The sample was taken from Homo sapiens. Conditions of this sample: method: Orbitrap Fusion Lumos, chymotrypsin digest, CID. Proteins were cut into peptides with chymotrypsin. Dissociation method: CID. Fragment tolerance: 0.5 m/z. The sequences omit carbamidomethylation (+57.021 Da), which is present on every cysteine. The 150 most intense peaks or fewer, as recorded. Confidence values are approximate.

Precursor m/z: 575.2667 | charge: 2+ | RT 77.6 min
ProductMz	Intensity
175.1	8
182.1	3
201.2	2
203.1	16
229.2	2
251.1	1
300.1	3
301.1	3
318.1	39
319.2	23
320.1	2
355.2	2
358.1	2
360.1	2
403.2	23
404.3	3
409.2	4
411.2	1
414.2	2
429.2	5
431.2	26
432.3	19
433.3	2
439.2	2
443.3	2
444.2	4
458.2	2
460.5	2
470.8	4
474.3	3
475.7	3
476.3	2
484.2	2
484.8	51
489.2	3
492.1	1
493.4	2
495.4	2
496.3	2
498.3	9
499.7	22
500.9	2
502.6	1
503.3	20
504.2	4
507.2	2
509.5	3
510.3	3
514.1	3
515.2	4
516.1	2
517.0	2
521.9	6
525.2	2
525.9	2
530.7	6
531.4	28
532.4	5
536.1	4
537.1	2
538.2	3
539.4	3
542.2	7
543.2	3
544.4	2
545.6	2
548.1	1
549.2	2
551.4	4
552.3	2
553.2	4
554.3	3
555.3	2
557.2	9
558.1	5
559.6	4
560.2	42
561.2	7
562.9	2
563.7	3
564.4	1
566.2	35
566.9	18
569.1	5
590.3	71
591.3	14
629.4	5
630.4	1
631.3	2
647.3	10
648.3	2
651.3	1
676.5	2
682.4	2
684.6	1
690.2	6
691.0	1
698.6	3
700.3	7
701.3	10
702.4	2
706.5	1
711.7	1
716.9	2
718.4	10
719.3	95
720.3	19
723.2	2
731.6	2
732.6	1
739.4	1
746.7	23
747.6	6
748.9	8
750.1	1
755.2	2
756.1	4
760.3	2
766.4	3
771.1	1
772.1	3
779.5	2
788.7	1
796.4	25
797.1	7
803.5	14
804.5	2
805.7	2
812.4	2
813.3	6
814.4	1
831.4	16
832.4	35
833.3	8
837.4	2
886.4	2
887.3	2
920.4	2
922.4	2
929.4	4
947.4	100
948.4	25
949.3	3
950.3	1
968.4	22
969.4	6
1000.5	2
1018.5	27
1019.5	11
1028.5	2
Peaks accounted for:
182.1	y1 +Y
319.2	y2 +H
432.3	y3 +L
503.3	y4 +A
590.3	y5 +S
719.3	y6 +E
832.4	y7 +L
947.4	y8 +D
1018.5	y9 +A
203.1	b2 +MA
318.1	b3 +D
431.2	b4 +L
560.2	b5 +E
647.3	b6 +S
718.4	b7 +A
831.4	b8 +L
968.4	b9 +H
484.8	b9^2+
929.4	y8-H2O
300.1	b3-H2O
542.2	b5-H2O
629.4	b6-H2O
700.3	b7-H2O
175.1	a2
403.2	a4
566.2	p-H2O^2+
433.3	y3 isotope
504.2	y4 isotope
543.2	b5-H2O isotope
561.2	b5 isotope
591.3	y5 isotope
630.4	b6-H2O isotope
648.3	b6 isotope
720.3	y6 isotope
833.3	y7 isotope
948.4	y8 isotope
969.4	b9 isotope
1019.5	y9 isotope
Peptide: MADLESALHY (99%)
Molecular formula: C50H76N12O17S
Intensity explained: 66%
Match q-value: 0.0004
Taxon: Homo sapiens
Order taken from the database: none